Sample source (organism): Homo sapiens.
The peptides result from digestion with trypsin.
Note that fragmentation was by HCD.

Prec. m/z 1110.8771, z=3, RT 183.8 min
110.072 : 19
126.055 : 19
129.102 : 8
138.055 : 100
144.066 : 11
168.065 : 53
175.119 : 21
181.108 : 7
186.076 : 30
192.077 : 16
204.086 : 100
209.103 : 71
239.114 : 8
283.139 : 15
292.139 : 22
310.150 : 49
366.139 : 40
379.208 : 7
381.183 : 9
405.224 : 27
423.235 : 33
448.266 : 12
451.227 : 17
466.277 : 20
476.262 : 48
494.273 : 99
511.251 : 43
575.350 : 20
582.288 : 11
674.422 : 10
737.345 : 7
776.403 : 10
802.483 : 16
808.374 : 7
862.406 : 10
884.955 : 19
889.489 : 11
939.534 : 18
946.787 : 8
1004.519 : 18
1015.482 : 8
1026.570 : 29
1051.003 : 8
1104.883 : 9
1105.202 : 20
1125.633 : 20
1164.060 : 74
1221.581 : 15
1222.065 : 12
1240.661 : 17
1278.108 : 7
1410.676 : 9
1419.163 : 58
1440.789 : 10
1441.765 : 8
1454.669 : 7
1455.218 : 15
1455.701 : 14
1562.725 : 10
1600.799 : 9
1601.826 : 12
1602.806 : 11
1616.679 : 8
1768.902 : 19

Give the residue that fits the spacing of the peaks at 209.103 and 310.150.
The match is threonine (T): gap 101.047, residue mass 101.048.

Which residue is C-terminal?
Arginine [R].

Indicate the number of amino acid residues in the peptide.
The peptide has 31 residues.

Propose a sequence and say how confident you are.
AHTLAPGQIDPEATC[Carbamidomethyl]PAC[Carbamidomethyl]SLDVSHQVSTLVR (99%)

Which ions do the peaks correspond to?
{"b5": 494.273, "y21^2": 1164.060, "b2": 209.103, "y26^2": 1419.163, "b3": 310.150, "b5-18": 476.262, "internal PGQID": 511.251, "b4": 423.235, "y9": 1026.570, "b4-18": 405.224, "b3-18": 292.139, "y1": 175.119, "a5": 466.277, "y10": 1125.633, "parent-17^3": 1105.202, "y5": 575.350, "y16": 1768.902, "Imm-H": 110.072, "y16^2": 884.955, "b10": 1004.519, "y8": 939.534, "y11": 1240.661, "y7": 802.483, "internal PGQ": 283.139, "y22^2": 1221.581, "b9": 889.489, "y6": 674.422, "y13": 1440.789, "b8": 776.403, "b15": 1562.725, "y26-17^2": 1410.676, "parent-18^3": 1104.883, "y14": 1600.799, "y19^2": 1051.003, "internal HT": 239.114, "y18^2": 1015.482, "a2": 181.108, "y23^2": 1278.108}